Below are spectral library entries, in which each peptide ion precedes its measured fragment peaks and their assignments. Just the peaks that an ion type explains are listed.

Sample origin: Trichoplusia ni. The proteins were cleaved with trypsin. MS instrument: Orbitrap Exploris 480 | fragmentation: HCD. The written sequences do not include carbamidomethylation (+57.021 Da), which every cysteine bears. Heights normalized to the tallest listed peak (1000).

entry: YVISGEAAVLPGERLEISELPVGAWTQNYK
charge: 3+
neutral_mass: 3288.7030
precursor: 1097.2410
Peak m/z            Relative intensity  label
-----------------------------------------------------------
136.077             535                 imm(Y)
147.114             72                  y1
201.125             91                  int(IS)
235.146             924                 a2
242.152             66                  int(AAV)
263.141             1000                b2
274.105             91                  int(SGE)
310.179             96                  y2
345.142             81                  int(SGEA)
376.225             112                 b3
407.196             73                  y3-NH3
424.222             168                 y3
535.256             65                  y4-NH3
552.282             116                 y4
582.299             96                  y10 2+
649.326             68                  b6
653.330             332                 y5
720.363             123                 b7
791.399             179                 b8
839.410             246                 y6
890.465             114                 b9
910.452             108                 y7
967.469             400                 y8
1135.587            79                  y20-NH3 2+
1144.097            673                 y20 2+
1146.570            114                 y10-NH3
1163.592            908                 y10
1200.638            364                 y21 2+
1250.174            250                 y22 2+
1276.677            137                 y11
1277.684            187                 y11 13C
1285.693            217                 y23 2+
1286.195            375                 y23 2+ 13C
1321.213            240                 y24 2+
1321.715            433                 y24 2+ 13C
1385.726            84                  y25 2+
1414.247            181                 y26 2+
1457.762            261                 y27 2+
1458.259            559                 y27 2+ 13C
1492.762            82                  y13
1514.304            133                 y28 2+
1514.803            278                 y28 2+ 13C
Reliability: 99%

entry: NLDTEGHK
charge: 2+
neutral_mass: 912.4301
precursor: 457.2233
Peak m/z            Relative intensity  label
-----------------------------------------------------------
129.103             59                  y1-H2O
130.087             27                  y1-NH3
147.114             79                  y1
189.088             18                  int(DT-CO)
195.089             60                  int(GH)
200.141             1000                a2
201.125             57                  int(LD-CO)
211.109             64                  b2-NH3
217.085             25                  int(DT)
228.136             129                 b2
229.120             33                  int(LD)
266.163             35                  y2-H2O
284.174             110                 y2
286.149             19                  y5 2+
323.185             29                  y3-H2O
334.655             25                  y6-H2O 2+
341.196             199                 y3
343.165             22                  b3
391.199             38                  y7-H2O 2+
425.183             39                  int(TEGH)
448.713             19                  p-NH3 2+
452.228             44                  y4-H2O
470.240             83                  y4
553.279             53                  y5-H2O
571.287             269                 y5
668.305             176                 y6-H2O
686.315             818                 y6
781.390             28                  y7-H2O
799.402             76                  y7
Reliability: 99%

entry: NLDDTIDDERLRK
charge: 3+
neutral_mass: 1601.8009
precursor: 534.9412
Peak m/z            Relative intensity  label
-----------------------------------------------------------
129.103             59                  y1-H2O
147.114             30                  y1
200.140             787                 a2
201.125             62                  int(LD-CO)
211.109             47                  b2-NH3
228.135             114                 b2
229.120             20                  int(LD)
231.063             33                  int(DD)
286.705             40                  y4 2+
332.112             44                  int(DDT)
342.221             24                  y5-H2O 2+
342.714             42                  y5-NH3 2+
351.226             392                 y5 2+
408.740             235                 y6 2+
466.253             99                  y7 2+
522.798             132                 y8 2+
564.318             35                  y9-H2O 2+
564.811             61                  y9-NH3 2+
573.320             299                 y9 2+
621.827             58                  y10-H2O 2+
622.328             73                  y10-H2O 2+ 13C
630.835             456                 y10 2+
679.344             110                 y11-H2O 2+
679.838             192                 y11-NH3 2+
688.348             1000                y11 2+
744.893             120                 y12 2+
799.451             26                  y6-NH3
914.471             75                  y7-NH3
Reliability: 99%

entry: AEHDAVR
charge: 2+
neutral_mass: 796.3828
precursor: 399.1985
Peak m/z            Relative intensity  label
-----------------------------------------------------------
158.093             46                  y1-NH3
173.093             235                 a2
175.120             249                 y1
201.089             80                  b2
249.100             74                  int(EH-H2O)
253.095             105                 int(HD)
267.111             55                  int(EH)
274.189             37                  y2
290.157             36                  y5-H2O 2+
299.161             1000                y5 2+
324.132             43                  int(HDA)
338.148             53                  b3
345.227             315                 y3
354.677             235                 y6-H2O 2+
363.683             52                  y6 2+
423.201             26                  int(HDAV)
435.167             26                  b4-H2O
443.228             31                  y4-NH3
453.173             26                  b4
460.254             677                 y4
524.211             35                  b5
580.287             30                  y5-NH3
597.314             388                 y5
726.360             54                  y6
Reliability: 99%

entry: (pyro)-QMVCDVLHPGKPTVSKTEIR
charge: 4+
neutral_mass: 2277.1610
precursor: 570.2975
Peak m/z            Relative intensity  label
-----------------------------------------------------------
133.044             285                 imm(C(cam))
175.120             294                 y1
186.125             128                 int(GK)
199.109             81                  int(PT)
201.125             113                 int(TV)
215.086             155                 a2
235.120             83                  int(HP)
243.081             131                 b2
251.152             119                 int(LH)
260.108             67                  int(VC)
276.067             222                 int(CD)
283.178             219                 int(PGK)
288.205             265                 y2
314.156             82                  a3
342.153             51                  b3
350.221             67                  int(VLH)
375.136             384                 int(VCD)
438.260             126                 y12 3+
465.248             95                  int(DVLH)
483.947             141                 y13 3+
488.220             74                  int(CDVL)
515.802             268                 y9 2+
518.295             223                 y4
554.664             86                  y15 3+
580.352             75                  int(PGKPTV)
593.008             224                 y16 3+
608.360             63                  y11 2+
646.347             514                 y17 3+
647.883             68                  y12-H2O 2+
656.888             1000                y12 2+
679.377             65                  y18 3+
716.411             154                 y13-H2O 2+
725.419             193                 y13 2+
733.426             404                 y6
781.961             110                 y14 2+
831.500             57                  y15 2+
832.495             141                 y7
889.007             112                 y16 2+
933.542             102                 y8
966.416             97                  b8
1030.595            509                 y9
1215.720            62                  y11
1312.766            120                 y12
Reliability: 99%